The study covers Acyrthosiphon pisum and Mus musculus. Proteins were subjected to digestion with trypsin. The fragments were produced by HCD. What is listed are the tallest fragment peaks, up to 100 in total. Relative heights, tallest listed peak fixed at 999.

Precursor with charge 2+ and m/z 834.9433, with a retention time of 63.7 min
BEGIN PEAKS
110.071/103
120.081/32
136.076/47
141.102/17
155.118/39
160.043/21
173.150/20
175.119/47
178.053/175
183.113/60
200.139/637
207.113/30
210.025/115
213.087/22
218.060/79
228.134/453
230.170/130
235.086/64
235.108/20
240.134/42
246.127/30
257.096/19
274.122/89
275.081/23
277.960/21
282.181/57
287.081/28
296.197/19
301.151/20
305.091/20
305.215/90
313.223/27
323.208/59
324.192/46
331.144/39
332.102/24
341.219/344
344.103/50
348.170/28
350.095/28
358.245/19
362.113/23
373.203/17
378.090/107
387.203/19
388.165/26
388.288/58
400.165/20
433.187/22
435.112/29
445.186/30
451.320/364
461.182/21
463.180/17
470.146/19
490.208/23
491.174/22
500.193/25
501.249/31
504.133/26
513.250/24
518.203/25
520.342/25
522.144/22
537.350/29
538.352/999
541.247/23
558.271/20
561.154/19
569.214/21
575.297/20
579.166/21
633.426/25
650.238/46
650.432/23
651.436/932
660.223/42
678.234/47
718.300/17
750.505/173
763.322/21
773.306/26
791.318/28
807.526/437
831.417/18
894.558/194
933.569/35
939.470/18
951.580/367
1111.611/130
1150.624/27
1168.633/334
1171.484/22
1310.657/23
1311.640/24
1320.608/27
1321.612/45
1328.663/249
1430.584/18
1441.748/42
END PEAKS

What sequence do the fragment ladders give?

The uncharged mass of the precursor at m/z 834.9433 (2+) is 1667.872 Da.

Series: y; read from: C-terminus; start: water plus a proton (19.018):
y1 451.320: +432.302 = K(+304.21)
y2 538.352: +87.032 = S
y3 651.436: +113.084 = L/I
y4 750.505: +99.069 = V
y5 807.526: +57.021 = G
y6 894.558: +87.032 = S
y7 951.580: +57.022 = G
y8 1111.611: +160.031 = C(+57.02)
y9 1168.633: +57.022 = G
y10 1328.663: +160.030 = C(+57.02)
y11 1441.748: +113.085 = L/I
What remains between the final y ion and the whole peptide (MH+)? 227.13 = a gap that fits A + R, or L/I + N, or Q + V (order open)

b ions read from the N-terminal end; the starting point is a proton (1.007):
b2 228.134: +227.127 = a gap that fits A + R, or L/I + N, or Q + V (order open)
b3 341.219: +113.085 = L/I
b4 501.249: +160.030 = C(+57.02)
b5 558.271: +57.022 = G
b6 718.300: +160.029 = C(+57.02)

Result: [227.127]LC(cam)GC(cam)GSGVLSK(tmtpro), incomplete where a mass is shown. L = Leu or Ile.

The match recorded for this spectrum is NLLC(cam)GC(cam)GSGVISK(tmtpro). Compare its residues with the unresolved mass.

227.127 = NL (calculated 227.127)
The whole peptide comes to 1667.866 Da, against 1667.872 measured.

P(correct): 99%
Ion assignments: 200.139 a2+ | 218.060 int C(cam)G | 228.134 b2+ | 246.127 int LC(cam)-CO | 274.122 int LC(cam) | 275.081 int GC(cam)G | 287.081 int C(cam)GS-H2O | 301.151 int GSGV | 305.091 int C(cam)GS | 305.215 cleaved tag | 313.223 a3+ | 323.208 b3-H2O+ | 324.192 b3-NH3+ | 331.144 int LC(cam)G | 341.219 b3+ | 362.113 int GC(cam)GS | 378.090 int C(cam)GC(cam) | 387.203 int LLC(cam) | 435.112 int C(cam)GC(cam)G | 451.320 y1+ | 491.174 int LC(cam)GC(cam) | 501.249 b4+ | 520.342 y2-H2O+ | 538.352 y2+ | 541.247 b5-NH3+ | 558.271 b5+ | 633.426 y3-H2O+ | 651.436 y3+ | 718.300 b6+ | 750.505 y4+ | 807.526 y5+ | 894.558 y6+ | 933.569 y7-H2O+ | 951.580 y7+ | 1111.611 y8+ | 1150.624 y9-H2O+ | 1168.633 y9+ | 1310.657 y10-H2O+ | 1311.640 y10-NH3+ | 1328.663 y10+ | 1441.748 y11+